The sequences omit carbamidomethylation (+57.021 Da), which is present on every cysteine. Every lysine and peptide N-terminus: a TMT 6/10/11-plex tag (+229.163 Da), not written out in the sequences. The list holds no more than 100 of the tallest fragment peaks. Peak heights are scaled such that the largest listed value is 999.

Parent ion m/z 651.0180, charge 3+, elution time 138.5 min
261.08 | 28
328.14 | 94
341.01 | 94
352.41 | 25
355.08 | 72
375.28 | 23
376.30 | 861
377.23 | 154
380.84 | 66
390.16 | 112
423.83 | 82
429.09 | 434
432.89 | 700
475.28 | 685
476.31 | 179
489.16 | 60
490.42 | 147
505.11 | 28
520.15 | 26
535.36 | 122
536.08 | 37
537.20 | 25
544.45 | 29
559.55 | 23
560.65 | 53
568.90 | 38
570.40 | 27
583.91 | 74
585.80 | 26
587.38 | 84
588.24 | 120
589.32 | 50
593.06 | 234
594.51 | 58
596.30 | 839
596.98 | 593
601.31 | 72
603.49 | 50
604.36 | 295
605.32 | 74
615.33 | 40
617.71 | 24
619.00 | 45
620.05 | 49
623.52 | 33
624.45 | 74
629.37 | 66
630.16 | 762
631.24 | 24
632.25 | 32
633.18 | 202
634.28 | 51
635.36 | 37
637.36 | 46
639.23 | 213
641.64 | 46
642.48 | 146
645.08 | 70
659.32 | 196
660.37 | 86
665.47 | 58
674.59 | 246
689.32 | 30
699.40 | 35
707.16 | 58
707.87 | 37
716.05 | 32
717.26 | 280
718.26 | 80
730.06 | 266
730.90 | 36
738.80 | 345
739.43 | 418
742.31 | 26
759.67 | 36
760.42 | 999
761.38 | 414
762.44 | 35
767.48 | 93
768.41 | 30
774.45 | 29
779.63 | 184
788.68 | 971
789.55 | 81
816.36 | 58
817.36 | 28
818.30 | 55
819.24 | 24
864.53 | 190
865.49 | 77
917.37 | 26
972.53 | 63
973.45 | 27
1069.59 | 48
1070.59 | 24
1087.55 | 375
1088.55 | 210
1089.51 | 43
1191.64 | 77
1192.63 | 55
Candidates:
* LGSTATPDDPYEVK	0.99
Modified residues: only the fixed ones; Elemental formula: C81[13C]8H141N17[15N]2O29; Backbone bonds with an ion: 9 of 13; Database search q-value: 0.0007; Protein: N-acyl-aromatic-L-amino acid amidohydrolase (carboxylate-forming) (Acy3, Q5M876); Location: 78-91; Neutral mass: 1950.032 Da; Cleavage: one end was not made by the enzyme; Order not shown by the fragments: L1-A5
What each peak is:
m/z 376.30: y1
m/z 377.23: y1+i
m/z 429.09: b7^2
m/z 432.89: y5^2
m/z 475.28: y2
m/z 476.31: y2+i
m/z 490.42: y6^2
m/z 535.36: b9-H2O^2
m/z 587.38: y3-NH3 or y8-H2O^2
m/z 588.24: b4 or y8-NH3^2
m/z 593.06: b10^2
m/z 596.30: y8^2
m/z 604.36: y3
m/z 605.32: y3+i
m/z 659.32: b5
m/z 660.37: b5+i
m/z 674.59: b11^2
m/z 730.06: b12-H2O^2
m/z 738.80: b12^2
m/z 760.42: b6
m/z 761.38: b6+i
m/z 767.48: y4
m/z 768.41: y4+i
m/z 779.63: b13-H2O^2
m/z 788.68: b13^2
m/z 864.53: y5
m/z 865.49: y5+i
m/z 972.53: b8
m/z 973.45: b8+i
m/z 1087.55: b9
m/z 1088.55: b9+i
m/z 1191.64: y8
m/z 1192.63: y8+i

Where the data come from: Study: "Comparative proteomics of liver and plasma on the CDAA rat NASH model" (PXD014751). Species sampled: Rattus norvegicus. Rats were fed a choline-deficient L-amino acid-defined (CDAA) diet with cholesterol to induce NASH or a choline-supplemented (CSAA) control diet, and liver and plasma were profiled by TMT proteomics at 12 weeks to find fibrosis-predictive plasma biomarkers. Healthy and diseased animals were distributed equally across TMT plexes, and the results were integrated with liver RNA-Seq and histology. The sample: strain: Han Wistar (RjHan:WI); time: 12 weeks on diet; diet: CDAA and CSAA animals mixed in one TMT plex. Proteins were digested with trypsin. Instrument = Orbitrap Fusion Lumos; fragmentation = CID. Fragments were measured at unit resolution, so match them within 0.5 m/z.